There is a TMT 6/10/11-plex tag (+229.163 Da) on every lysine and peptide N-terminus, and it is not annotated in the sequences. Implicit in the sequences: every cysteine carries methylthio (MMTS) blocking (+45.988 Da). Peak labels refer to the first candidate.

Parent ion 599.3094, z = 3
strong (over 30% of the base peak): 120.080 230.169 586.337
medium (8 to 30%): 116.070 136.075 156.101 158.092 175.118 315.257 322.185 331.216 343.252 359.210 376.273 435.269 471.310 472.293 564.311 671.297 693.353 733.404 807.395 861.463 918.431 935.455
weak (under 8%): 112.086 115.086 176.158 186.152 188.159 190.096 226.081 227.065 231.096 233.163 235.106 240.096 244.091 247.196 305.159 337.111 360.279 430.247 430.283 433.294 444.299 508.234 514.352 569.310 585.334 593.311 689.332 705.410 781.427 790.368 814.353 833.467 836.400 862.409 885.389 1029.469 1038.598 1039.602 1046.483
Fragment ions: 120.080 (F immonium) | 586.337 (b3) | 230.169 (intact tag) | 343.252 (b1) | 175.118 (y1) | 471.310 (b2) | 733.404 (b4) | 807.395 (y6) | 315.257 (a1) | 564.311 (y4) | 935.455 (y7) | 435.269 (y3) | 861.463 (b5) | 322.185 (y2) | 693.353 (y5) | 918.431 (y7-NH3) | 158.092 (y1-NH3) | 305.159 (y2-NH3) | 244.091 (QD internal) | 1046.483 (y8-NH3) | 705.410 (a4) | 569.310 (b3-NH3) | 112.086 (R-NH3 immonium) | 790.368 (y6-NH3) | 833.467 (a5)
Rank 1: IQDFQQNEELFR - secure
Formula: C77[13C]4H123N20[15N]O25
Mass error: -2.2 ppm
Share of listed intensity explained: 65%
Cleavages seen: 11 of 11
Protein match: Phytanoyl-CoA dioxygenase, peroxisomal (Phyh, P57093)
Position in protein: 121-132
Stretches of unproven order: none

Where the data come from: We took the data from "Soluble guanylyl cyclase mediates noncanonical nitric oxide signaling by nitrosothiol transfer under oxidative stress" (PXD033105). The study covers Mus musculus and Rattus norvegicus. The proteins underwent trypsin digestion. Mass spectrometer: Q Exactive HF.